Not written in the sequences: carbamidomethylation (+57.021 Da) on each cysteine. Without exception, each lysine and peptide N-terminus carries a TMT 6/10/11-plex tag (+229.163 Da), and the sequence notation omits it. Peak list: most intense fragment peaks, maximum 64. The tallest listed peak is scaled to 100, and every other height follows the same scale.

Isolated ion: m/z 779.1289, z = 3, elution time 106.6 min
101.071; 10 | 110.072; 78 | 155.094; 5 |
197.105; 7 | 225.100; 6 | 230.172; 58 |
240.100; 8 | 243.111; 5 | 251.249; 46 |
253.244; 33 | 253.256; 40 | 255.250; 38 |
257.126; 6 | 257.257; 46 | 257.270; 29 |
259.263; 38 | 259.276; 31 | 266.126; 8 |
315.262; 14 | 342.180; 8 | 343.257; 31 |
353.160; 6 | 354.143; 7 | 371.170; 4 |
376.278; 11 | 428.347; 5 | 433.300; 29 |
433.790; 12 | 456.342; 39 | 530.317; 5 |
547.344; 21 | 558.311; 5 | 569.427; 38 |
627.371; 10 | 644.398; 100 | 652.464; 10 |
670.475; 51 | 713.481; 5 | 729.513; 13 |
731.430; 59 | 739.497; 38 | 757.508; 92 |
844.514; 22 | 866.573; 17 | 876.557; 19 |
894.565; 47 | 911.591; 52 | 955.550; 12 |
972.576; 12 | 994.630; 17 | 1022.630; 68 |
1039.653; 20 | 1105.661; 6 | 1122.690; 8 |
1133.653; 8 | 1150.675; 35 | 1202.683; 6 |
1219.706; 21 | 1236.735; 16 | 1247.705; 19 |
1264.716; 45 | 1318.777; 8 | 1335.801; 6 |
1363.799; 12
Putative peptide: LILTSHQQNVQLSPNGK (confident, 99%)
Elemental formula: C97[13C]8H177N27[15N]2O30 | Bonds covered: 14 of 16 | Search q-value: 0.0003 | Neutral mass: 2334.365 Da | Order taken from the database: Q8-V10
What each peak is: 644.398 = y4, 757.508 = b5, 110.072 = H immonium, 1022.630 = b7, 731.430 = y5, 230.172 = whole tag, 670.475 = b4, 894.565 = b6, 456.342 = b2, 739.497 = b5-H2O, 569.427 = b3, 343.257 = b1, 433.300 = y2, 844.514 = y6, 547.344 = y3, 876.557 = b6-H2O, 1247.705 = b9-NH3, 866.573 = a6, 994.630 = a7, 315.262 = a1, 729.513 = a5, 955.550 = y7-NH3, 1363.799 = b10, 972.576 = y7, 376.278 = y1, 101.071 = Q immonium, 652.464 = b4-H2O, 627.371 = y4-NH3, 342.180 = int. QNV, 1133.653 = b8-NH3, 266.126 = int. HQ, 197.105 = int. SH-CO, 1335.801 = a10, 353.160 = int. SHQ, 225.100 = int. SH, 257.126 = int. QQ, 243.111 = int. QN, 428.347 = a2, 530.317 = y3-NH3, 371.170 = int. QQN

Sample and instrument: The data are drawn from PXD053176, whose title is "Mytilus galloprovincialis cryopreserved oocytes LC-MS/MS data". The analysed material came from Mytilus galloprovincialis. Experimental condition: material: oocytes; multiplexed conditions: seawater control, DMSO 1.5 M, ethylene glycol 1.5 M, each cryoprotectant with flash freezing or monitored slow freezing; fraction: 8. Cleaved with trypsin. These spectra were measured on LTQ Orbitrap Elite.